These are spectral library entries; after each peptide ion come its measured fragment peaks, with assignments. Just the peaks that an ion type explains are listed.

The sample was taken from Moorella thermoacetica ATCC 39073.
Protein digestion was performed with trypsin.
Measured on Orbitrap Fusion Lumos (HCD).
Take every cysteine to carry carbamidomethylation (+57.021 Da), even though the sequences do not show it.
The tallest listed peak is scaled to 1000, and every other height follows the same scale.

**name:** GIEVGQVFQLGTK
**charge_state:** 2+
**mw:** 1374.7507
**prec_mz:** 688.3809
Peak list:
120.081	243 imm. F
129.102	88 y1-H2O
130.086	39 y1-NH3
143.118	908 a2
147.113	88 y1
171.113	494 b2
248.160	51 y2
285.155	143 int(VGQ)
286.139	77 int(EVG)
299.172	42 int(QLG)
300.155	536 b3
305.182	189 y3
375.204	68 int(QVF)
399.226	50 b4
414.200	32 int(EVGQ)
418.265	253 y4
432.225	45 int(GQVF)
528.315	49 y5-H2O
529.295	71 y5-NH3
546.325	171 y5
693.393	528 y6
792.465	368 y7
903.496	70 y8-NH3
920.522	148 y8
959.533	83 y9-H2O
960.512	76 y9-NH3
977.542	1000 y9
1076.611	372 y10
1205.647	162 y11
//
P(correct): 0.99

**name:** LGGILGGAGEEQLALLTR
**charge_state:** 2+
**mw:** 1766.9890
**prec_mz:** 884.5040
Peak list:
143.118	95 a2
171.113	79 b2
175.119	108 y1
197.129	32 int(LT-H2O)
199.180	43 int(IL-CO)
200.139	53 a3
215.139	26 int(LT)
227.175	28 int(IL)
228.135	292 b3
276.166	62 y2
299.172	22 int(LGGA)
313.186	22 int(QLA)
313.224	374 a4
341.218	198 b4
389.248	88 y3
426.309	69 a5
454.306	22 b5
502.338	83 y4
573.374	80 y5
686.455	57 y6
814.516	116 y7
943.559	143 y8
1072.604	71 y9
1129.623	406 y10
1200.669	140 y11
1257.678	312 y12
1296.679	31 y13-H2O
1314.701	1000 y13
1427.787	406 y14
//
P(correct): 0.99

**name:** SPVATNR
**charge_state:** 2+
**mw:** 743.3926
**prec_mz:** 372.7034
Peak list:
143.118	67 int(VA-CO)
155.082	32 int(AT-H2O)
157.097	458 a2
158.091	103 y1-NH3
159.093	27 y1-NH3 iso1
169.134	315 int(PV-CO)
171.113	37 int(VA)
173.093	29 int(AT)
175.120	427 y1
185.092	225 b2
197.129	79 int(PV)
216.098	31 int(TN)
266.150	42 b3-H2O
272.135	155 y2-NH3
284.161	42 b3
289.163	138 y2
329.188	77 y6^2+
363.699	34 p-H2O^2+
390.211	182 y3
443.237	75 y4-H2O
444.223	79 y4-NH3
461.248	1000 y4
542.311	32 y5-H2O
543.292	90 y5-NH3
560.317	726 y5
570.295	28 b6
657.369	56 y6
//
P(correct): 0.99

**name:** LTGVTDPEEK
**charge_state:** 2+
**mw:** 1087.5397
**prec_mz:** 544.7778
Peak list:
129.102	148 y1-H2O
130.086	24 y1-NH3
147.113	69 y1
157.097	16 int(GV)
159.077	36 int(TG)
187.144	371 a2
197.128	59 b2-H2O
199.107	23 int(PE-CO)
201.124	27 int(VT)
215.139	207 b2
217.082	18 int(TD)
227.103	69 int(PE)
254.150	164 b3-H2O
258.146	95 y2-H2O
272.162	30 b3
276.156	145 y2
342.131	15 int(DPE)
343.235	79 a4
356.145	130 int(PEE)
371.231	13 b4
373.173	15 int(GVTD)
387.187	30 y3-H2O
405.200	21 y3
428.706	15 y8-H2O^2+
443.177	14 int(TDPE)
479.231	11 y9-H2O^2+
484.242	58 y4-H2O
502.251	1000 y4
569.294	15 b6-H2O
599.267	49 y5-H2O
617.279	113 y5
684.358	53 b7
700.315	20 y6-H2O
718.326	415 y6
817.397	85 y7
856.400	29 y8-H2O
874.415	704 y8
957.457	32 y9-H2O
975.463	252 y9
//
P(correct): 0.99